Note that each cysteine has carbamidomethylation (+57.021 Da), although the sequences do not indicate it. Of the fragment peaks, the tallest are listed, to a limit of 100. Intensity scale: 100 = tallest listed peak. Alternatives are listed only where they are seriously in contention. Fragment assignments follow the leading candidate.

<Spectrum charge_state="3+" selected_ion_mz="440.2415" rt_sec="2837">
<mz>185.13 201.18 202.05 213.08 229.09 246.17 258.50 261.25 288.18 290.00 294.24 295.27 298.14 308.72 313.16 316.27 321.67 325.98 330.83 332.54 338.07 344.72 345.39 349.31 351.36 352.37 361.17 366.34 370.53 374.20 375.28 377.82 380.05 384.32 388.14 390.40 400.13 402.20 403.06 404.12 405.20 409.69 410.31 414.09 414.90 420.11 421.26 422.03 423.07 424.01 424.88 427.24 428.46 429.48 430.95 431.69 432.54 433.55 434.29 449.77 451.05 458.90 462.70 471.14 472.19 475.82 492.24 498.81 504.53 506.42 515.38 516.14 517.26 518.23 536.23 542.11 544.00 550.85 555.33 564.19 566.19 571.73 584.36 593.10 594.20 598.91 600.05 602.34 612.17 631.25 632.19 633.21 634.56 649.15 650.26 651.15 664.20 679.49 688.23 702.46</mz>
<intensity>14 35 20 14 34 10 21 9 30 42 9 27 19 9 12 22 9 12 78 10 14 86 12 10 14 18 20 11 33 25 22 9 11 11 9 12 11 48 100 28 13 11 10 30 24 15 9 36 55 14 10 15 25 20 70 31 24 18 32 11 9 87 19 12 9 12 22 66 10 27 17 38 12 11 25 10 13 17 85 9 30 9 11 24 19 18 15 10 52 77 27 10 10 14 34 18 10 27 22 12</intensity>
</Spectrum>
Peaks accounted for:
y2 +DR	290.00
y3 +L	403.06
y4 +L	516.14
y5 +D	631.25
b5	492.24
b6²⁺ +P	295.27
b7 +V	688.23
b7²⁺	344.72
b8²⁺ +D	402.20
b9²⁺ +L	458.90
b10²⁺ +L	515.38
parent-H2O³⁺	434.29
y3+i	404.12
y4+i	517.26
y5+i	632.19
Best hit: SPHGIPVDLLDR
Posterior probability: 0.99
Monoisotopic mass: 1317.7041 Da | Precursor error: -1.1 ppm | Backbone bonds with an ion: 6 of 11 | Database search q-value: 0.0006 | Order not shown by the fragments: S1-I5, D11-R12

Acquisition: enzyme=trypsin. MS/MS fragmentation: CID. Fragment tolerance: 0.5 m/z.